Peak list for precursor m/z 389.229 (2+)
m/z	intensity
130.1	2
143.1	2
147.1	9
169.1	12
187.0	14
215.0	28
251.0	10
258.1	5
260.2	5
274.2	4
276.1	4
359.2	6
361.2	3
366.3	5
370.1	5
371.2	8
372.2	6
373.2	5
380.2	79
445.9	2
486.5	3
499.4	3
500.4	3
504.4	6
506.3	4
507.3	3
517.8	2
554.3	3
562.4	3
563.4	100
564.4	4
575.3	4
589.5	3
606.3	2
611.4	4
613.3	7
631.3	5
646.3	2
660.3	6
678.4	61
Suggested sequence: VDGFVIK
Match probability: 0.99
Alternative assignments: -
Modifications: none; Formula: C37H60N8O10; Theoretical neutral mass: 776.4432 Da; Share of listed intensity explained: 74%; Bond coverage: 6 of 6; From protein: Aconitate hydratase A (citB, P09339); Neutral mass: 776.443 Da; Termini: one end was not made by the enzyme; Residues the ladder does not order: none
Assigned peaks:
130.1	2	y1-NH3
143.1	2	?
147.1	9	y1
169.1	12	?
187.0	14	a2
215.0	28	b2
251.0	10	?
258.1	5	?
260.2	5	y2
274.2	4	?
276.1	4	?
359.2	6	y3
361.2	3	?
366.3	5	?
370.1	5	?
371.2	8	?
372.2	6	?
373.2	5	?
380.2	79	parent-H2O^2
445.9	2	?
486.5	3	?
499.4	3	?
500.4	3	?
504.4	6	?
506.3	4	y4
507.3	3	?
517.8	2	?
554.3	3	?
562.4	3	?
563.4	100	y5
564.4	4	y5 iso1
575.3	4	?
589.5	3	?
606.3	2	?
611.4	4	?
613.3	7	b6-H2O
631.3	5	b6
646.3	2	?
660.3	6	y6-H2O
678.4	61	y6

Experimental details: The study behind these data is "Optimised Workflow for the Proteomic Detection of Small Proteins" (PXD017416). The sample comes from Bacillus subtilis subsp. subtilis str. 168. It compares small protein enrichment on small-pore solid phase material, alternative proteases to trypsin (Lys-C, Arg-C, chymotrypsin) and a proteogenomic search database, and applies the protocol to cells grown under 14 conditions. Conditions of this sample: strain: 168 trp+; material: cells (intracellular proteins); extract: Lys-C digest; method: LTQ Orbitrap Elite, CID. The peptides result from digestion with trypsin. MS2 fragmentation method: CID. MS2 resolution: low (0.5 m/z tolerance).